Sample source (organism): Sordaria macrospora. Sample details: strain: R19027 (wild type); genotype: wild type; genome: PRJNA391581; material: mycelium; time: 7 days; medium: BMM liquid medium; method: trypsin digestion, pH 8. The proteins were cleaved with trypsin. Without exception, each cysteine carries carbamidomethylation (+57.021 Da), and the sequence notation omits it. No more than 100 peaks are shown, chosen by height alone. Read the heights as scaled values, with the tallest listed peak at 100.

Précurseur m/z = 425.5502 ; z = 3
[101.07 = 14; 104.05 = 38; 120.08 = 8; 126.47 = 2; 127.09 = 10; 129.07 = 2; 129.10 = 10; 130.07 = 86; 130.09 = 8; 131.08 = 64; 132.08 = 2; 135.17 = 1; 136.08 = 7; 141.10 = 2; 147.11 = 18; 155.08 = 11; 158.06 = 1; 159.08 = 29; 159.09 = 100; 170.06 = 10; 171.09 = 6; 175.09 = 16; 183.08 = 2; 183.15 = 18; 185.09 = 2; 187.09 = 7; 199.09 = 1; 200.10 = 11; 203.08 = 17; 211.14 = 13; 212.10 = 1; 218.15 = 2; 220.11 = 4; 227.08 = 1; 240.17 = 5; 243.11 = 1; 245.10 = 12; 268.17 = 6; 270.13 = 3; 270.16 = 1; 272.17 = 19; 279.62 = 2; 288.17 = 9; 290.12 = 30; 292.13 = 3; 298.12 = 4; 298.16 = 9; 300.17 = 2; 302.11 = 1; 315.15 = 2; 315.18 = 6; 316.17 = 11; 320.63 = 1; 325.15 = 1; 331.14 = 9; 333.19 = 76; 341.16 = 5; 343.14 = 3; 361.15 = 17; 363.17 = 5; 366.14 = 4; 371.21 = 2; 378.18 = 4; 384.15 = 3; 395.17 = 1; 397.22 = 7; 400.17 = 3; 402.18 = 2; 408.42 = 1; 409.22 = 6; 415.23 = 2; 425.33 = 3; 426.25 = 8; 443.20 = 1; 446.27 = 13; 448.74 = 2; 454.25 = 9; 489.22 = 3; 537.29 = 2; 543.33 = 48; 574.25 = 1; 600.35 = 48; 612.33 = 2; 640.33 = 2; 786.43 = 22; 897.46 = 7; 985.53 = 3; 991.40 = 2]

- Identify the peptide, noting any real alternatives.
  SAMAQWGPIWK
Est. probability: 0.99
Alternatives: none in contention

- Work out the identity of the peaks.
  - immonium M, 104.05
- int GP-CO, 127.09
- y1-H2O, 129.10
- y1-NH3, 130.09
- a2, 131.08
- y1, 147.11
- int GP, 155.08
- b2, 159.08
- immonium W, 159.09
- int AM-CO, 175.09
- int PI-CO, 183.15
- int AQ, 200.10
- int AM, 203.08
- int PI, 211.14
- int GPI, 268.17
- y4^2, 272.17
- b3, 290.12
- int IW, 300.17
- int QW, 315.15
- y2-H2O, 315.18
- y2-NH3, 316.17
- int MAQ, 331.14
- y2, 333.19
- int WGP, 341.16
- b4-H2O, 343.14
- b4, 361.15
- int PIW, 397.22
- int AMAQ, 402.18
- int AQWG, 443.20
- y3, 446.27
- int WGPI, 454.25
- y4, 543.33
- y5, 600.35
- y6, 786.43
- y7-NH3, 897.46
- y8, 985.53